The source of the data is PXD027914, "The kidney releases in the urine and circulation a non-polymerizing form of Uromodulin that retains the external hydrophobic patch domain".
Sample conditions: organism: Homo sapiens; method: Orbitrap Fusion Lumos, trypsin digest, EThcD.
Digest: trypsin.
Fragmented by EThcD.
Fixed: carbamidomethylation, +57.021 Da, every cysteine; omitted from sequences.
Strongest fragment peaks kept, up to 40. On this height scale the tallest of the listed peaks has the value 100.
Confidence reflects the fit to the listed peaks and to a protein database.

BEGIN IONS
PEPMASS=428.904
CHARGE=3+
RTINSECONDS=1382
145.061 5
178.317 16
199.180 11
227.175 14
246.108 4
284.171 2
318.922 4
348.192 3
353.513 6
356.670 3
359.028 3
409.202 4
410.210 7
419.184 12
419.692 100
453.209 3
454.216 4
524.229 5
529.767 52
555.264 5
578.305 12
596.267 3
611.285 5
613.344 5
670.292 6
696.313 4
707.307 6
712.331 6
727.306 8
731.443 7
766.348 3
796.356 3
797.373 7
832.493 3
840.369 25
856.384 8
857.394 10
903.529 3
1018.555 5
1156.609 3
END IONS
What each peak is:
a2: 199.180
b2: 227.175
y2: 284.171
y9(3+): 353.513
y4-NH3: 453.209
z4: 454.216
y9(2+): 529.767
z5: 555.264
c10(2+): 578.305
z6: 670.292
c6: 731.443
y7-NH3: 797.373
c7: 832.493
c8: 903.529
c9: 1018.555
Sequence: LIPFKDTADHK
Confidence: 0.99
Could also be: none
Calculated monoisotopic mass: 1283.6874 Da; Share of listed intensity explained: 36%; Backbone bonds with an ion: 7 of 10; Residues whose order the peaks leave open: P3-K5